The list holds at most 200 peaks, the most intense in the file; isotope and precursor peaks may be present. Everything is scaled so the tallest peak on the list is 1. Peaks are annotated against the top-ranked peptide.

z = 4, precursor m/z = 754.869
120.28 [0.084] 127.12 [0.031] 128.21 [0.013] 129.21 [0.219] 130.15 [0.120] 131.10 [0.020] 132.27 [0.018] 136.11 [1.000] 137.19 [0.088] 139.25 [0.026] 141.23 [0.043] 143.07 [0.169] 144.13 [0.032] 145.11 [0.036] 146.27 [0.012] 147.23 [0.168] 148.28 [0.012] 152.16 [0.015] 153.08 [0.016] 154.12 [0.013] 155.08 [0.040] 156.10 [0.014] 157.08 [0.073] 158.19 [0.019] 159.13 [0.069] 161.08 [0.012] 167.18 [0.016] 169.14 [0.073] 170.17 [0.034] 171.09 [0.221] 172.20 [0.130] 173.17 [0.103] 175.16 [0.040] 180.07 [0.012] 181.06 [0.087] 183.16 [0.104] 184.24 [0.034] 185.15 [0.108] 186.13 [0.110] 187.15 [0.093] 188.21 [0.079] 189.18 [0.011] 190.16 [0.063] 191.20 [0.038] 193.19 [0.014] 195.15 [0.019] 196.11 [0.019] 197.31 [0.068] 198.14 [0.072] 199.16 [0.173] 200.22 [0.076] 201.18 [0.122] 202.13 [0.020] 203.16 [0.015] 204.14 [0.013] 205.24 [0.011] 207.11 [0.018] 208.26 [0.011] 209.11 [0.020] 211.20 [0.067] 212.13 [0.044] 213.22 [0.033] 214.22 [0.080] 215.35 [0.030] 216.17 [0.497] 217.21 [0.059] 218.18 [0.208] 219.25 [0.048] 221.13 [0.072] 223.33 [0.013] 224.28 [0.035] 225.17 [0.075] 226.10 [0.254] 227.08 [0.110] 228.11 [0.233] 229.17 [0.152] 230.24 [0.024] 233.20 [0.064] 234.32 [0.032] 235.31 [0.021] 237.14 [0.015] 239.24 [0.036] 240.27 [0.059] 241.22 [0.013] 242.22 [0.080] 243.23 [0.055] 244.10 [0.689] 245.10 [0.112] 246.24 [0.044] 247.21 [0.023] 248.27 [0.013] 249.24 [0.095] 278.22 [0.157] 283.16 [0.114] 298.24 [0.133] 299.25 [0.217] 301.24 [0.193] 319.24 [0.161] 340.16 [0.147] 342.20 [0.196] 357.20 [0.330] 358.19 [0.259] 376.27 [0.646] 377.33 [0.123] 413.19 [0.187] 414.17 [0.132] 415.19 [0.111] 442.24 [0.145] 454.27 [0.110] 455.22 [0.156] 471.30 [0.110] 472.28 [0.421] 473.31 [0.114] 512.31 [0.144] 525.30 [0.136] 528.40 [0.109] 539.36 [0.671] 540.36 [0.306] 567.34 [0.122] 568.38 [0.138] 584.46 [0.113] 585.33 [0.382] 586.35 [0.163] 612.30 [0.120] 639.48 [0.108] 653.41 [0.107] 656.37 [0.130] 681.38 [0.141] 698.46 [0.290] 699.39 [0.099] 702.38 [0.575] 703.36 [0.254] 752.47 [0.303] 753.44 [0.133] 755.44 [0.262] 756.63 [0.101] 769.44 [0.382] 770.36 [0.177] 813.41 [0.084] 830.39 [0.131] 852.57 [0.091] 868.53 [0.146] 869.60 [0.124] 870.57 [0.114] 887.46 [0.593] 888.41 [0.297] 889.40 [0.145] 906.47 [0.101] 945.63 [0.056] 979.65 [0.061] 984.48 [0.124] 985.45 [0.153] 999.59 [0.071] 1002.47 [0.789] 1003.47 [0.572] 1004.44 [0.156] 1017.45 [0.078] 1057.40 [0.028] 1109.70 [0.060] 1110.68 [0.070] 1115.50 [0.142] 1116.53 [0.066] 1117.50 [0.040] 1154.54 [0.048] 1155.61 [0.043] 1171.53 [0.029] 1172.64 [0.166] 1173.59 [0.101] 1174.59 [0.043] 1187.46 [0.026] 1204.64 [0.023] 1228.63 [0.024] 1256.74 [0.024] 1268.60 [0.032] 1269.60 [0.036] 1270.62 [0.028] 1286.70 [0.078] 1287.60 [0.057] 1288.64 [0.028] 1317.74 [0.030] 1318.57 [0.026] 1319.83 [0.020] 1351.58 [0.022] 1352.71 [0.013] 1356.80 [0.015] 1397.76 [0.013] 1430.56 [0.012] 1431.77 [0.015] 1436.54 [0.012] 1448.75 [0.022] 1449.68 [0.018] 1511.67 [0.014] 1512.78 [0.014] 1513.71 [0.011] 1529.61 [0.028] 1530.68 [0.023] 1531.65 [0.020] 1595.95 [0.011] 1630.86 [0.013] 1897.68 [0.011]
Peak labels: 147.23: y_1, 218.18: y_2, 319.24: y_3, 376.27: y_4, 539.36: y_5, 702.38: y_6, 830.39: y_7, 887.46: y_8, 1002.47: y_9, 1115.50: y_10, 1172.64: y_11, 1286.70: y_12, 1529.61: y_15, 244.10: b_2, 357.20: b_3, 472.28: b_4, 585.33: b_5, 698.46: b_6, 769.44: b_7, 868.53: b_8, 1109.70: b_10, 129.21: y_1-H2O, 201.18: y_2-NH3, 301.24: y_3-H2O, 813.41: y_7-NH3, 984.48: y_9-H2O, 985.45: y_9-NH3, 1154.54: y_11-H2O, 1268.60: y_12-H2O, 1269.60: y_12-NH3, 226.10: b_2-H2O, 340.16: b_3-NH3, 454.27: b_4-H2O, 455.22: b_4-NH3, 567.34: b_5-H2O, 568.38: b_5-NH3, 681.38: b_6-NH3, 752.47: b_7-NH3, 216.17: a_2, 136.11: Imm-Y, 377.33: y_4 M+1, 473.31: b_4 M+1, 540.36: y_5 M+1, 586.35: b_5 M+1, 699.39: b_6 M+1, 703.36: y_6 M+1, 753.44: b_7-NH3 M+1, 770.36: b_7 M+1, 888.41: y_8 M+1, 1003.47: y_9 M+1, 1116.53: y_10 M+1, 1173.59: y_11 M+1, 1270.62: y_12-NH3 M+1, 1287.60: y_12 M+1, 1530.68: y_15 M+1
Interpretation: NELDLLAVQLYNTGGENGLDGQYYGTAK - high
Modifications: none; Molecular formula: C132H202N34O47; Monoisotopic mass: 3015.4462 Da; Bond coverage: 21 of 27; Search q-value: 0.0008; Observed mass: 3015.447 Da; Residues the ladder does not order: N1-E2, Q9-L10, Y11-T13, G14-E16

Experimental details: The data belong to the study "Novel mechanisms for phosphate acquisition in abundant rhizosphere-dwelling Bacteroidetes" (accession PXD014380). The biological material was derived from Flavobacterium sp. 316. Protein cleavage by trypsin. Instrument of acquisition: Orbitrap Fusion ETD. The fragment scans are low resolution (about ±0.5 m/z).